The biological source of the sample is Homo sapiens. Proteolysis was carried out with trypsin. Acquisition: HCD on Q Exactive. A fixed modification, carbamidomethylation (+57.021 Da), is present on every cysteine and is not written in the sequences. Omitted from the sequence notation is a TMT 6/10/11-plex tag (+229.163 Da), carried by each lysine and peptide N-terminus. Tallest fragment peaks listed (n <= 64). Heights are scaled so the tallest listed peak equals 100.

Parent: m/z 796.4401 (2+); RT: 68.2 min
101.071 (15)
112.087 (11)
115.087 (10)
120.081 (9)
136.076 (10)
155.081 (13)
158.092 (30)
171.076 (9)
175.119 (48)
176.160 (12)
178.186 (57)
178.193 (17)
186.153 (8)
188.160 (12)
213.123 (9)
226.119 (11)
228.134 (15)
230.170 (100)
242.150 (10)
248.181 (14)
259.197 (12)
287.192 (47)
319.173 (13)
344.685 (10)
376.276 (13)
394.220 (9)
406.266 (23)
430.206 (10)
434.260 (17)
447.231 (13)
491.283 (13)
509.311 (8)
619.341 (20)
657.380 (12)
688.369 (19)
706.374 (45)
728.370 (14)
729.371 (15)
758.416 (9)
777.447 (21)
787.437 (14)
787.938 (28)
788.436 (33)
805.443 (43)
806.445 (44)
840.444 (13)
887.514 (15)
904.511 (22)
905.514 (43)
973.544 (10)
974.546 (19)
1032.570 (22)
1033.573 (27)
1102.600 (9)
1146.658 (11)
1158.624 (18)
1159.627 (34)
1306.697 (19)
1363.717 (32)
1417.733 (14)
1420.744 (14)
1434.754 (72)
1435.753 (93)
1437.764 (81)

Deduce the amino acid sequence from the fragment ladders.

The uncharged mass of the precursor at m/z 796.4401 (2+) is 1590.866 Da.

The y ladder begins at 19.018 (water plus a proton) and is read from the C-terminus:
y1 175.119: +156.101 = R
y3 319.173: +144.054 = a mass that would fit G + S
y4 447.231: +128.058 = Q
y6 688.369: +241.138 = a mass that would fit L/I + Q
y7 787.437: +99.068 = V
y9 973.544: +186.107 = a mass that would fit S + V
y11 1158.624: +185.080 = a mass that would fit A + N, or G + Q
Gap from the last y ion to MH+: 433.25 = a mass that would fit F + G, after taking off the terminal +229.16

Series: b; read from: N-terminus; start: a proton (1.007):
b1 287.192: +286.185 = G with the terminal +229.16
b2 434.260: +147.068 = F
b3 491.283: +57.023 = G
b4 619.341: +128.058 = Q
b5 706.374: +87.033 = S
b6 805.443: +99.069 = V
b7 904.511: +99.068 = V
b8 1032.570: +128.059 = Q

Across the two ladders, b 1032.570 to the complement of y 447.231: 113.08 = L/I

What the steps support is GFGQSVVQLQ<gap 144.054>R; they leave the rest open. L = Leu or Ile.

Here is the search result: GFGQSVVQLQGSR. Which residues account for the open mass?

- GS: calculated 144.053, observed 144.054
Total: 1590.868 Da calculated, 1590.866 Da from the precursor.

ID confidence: 99%
Annotation: immonium Q at 101.07 | immonium R-NH3 at 112.09 | immonium F at 120.08 | y1-NH3 at 158.09 | y1 at 175.12 | intact tag at 230.17 | a1 at 259.20 | b1 at 287.19 | y3 at 319.17 | a2 at 406.27 | y4-NH3 at 430.21 | b2 at 434.26 | y4 at 447.23 | b3 at 491.28 | b4 at 619.34 | y6 at 688.37 | b5 at 706.37 | a6 at 777.45 | y7 at 787.44 | b6 at 805.44 | b6 13C at 806.45 | b7 at 904.51 | y9 at 973.54 | b8 at 1032.57 | b8 13C at 1033.57 | y11 at 1158.62